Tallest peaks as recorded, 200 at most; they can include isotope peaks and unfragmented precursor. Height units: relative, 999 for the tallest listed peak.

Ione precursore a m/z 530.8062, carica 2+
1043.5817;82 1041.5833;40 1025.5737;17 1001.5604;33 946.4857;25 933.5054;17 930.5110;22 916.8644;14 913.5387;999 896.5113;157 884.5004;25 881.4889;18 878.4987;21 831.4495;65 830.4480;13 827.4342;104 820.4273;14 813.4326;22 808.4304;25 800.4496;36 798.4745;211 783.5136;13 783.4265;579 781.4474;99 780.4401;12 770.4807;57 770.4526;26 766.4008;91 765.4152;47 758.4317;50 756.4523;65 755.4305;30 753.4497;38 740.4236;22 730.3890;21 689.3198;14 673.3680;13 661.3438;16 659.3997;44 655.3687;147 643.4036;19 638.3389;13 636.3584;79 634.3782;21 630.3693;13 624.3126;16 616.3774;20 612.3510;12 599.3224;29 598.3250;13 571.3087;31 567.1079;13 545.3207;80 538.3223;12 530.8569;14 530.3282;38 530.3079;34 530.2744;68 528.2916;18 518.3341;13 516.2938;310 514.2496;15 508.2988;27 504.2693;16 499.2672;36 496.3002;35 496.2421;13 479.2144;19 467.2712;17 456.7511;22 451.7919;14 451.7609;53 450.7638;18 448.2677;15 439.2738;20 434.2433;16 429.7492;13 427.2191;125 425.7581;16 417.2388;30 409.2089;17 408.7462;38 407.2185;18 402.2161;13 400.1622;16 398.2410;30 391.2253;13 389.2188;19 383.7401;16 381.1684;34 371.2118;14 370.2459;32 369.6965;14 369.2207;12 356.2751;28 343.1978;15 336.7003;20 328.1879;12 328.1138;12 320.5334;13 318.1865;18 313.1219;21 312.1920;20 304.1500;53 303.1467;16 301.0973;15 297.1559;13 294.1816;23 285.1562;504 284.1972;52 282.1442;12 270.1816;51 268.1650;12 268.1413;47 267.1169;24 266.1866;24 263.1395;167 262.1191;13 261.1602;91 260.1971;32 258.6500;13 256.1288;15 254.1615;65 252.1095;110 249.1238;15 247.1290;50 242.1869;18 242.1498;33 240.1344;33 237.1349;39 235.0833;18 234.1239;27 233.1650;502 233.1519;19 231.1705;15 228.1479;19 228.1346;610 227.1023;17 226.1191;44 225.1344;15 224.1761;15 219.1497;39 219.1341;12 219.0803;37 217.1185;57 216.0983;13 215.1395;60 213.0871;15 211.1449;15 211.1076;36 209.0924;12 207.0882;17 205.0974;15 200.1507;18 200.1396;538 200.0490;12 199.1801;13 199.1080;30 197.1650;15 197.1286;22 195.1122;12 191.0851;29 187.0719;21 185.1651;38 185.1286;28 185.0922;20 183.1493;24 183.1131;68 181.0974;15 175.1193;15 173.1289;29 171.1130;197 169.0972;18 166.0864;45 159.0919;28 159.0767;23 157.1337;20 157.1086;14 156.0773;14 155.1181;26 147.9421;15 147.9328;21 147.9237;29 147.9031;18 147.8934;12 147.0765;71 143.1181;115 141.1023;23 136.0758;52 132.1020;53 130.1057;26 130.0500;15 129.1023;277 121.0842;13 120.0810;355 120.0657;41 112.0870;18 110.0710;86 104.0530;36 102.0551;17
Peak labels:
mz,ion
166.0864,y1 +F
263.1395,y2 +P
516.2938,y4 +PR
258.6500,y4^2
336.7003,y5^2 +R
800.4496,y6 +Q
913.5387,y7 +I
261.1602,b2 +FI
389.2188,b3 +Q
545.3207,b4 +R
798.4745,b6 +PR
448.2677,b7^2 +P
402.2161,y3-17
499.2672,y4-17
655.3687,y5-17
328.1879,y5-17^2
783.4265,y6-17
896.5113,y7-17
371.2118,b3-18
528.2916,b4-17
781.4474,b6-17
391.2253,b6-17^2
878.4987,b7-17
233.1650,a2
770.4807,a6
242.1498,internal IQ
254.1615,internal RP
538.3223,internal QRPR
112.0870,R-17 immonium
120.0810,F immonium
121.0842,F immonium isotope
Peptide: FIQRPRPF (99%)
Mods: none
Calculated monoisotopic mass: 1059.5978 Da
Precursor mass error: +0.1 ppm
Matched intensity: 38%
Bond coverage: 6 of 7
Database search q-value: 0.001
Specificity: one end was not made by the enzyme

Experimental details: This sample is of Caenorhabditis elegans origin. The sample: strain: syp-4::ha(ie29); gfp::cosa-1(meIs8); genotype: HA-tagged SYP-4, GFP-tagged COSA-1; material: meiotic nuclei from germline; time: young adult (48 hours after L1); medium: peptone-enriched nematode growth medium with E. coli OP50; treatment: bait: anti-HA antibody (SYP-4::HA); extract: anti-HA immunoprecipitation, in-gel digestion. Digestion enzyme: chymotrypsin.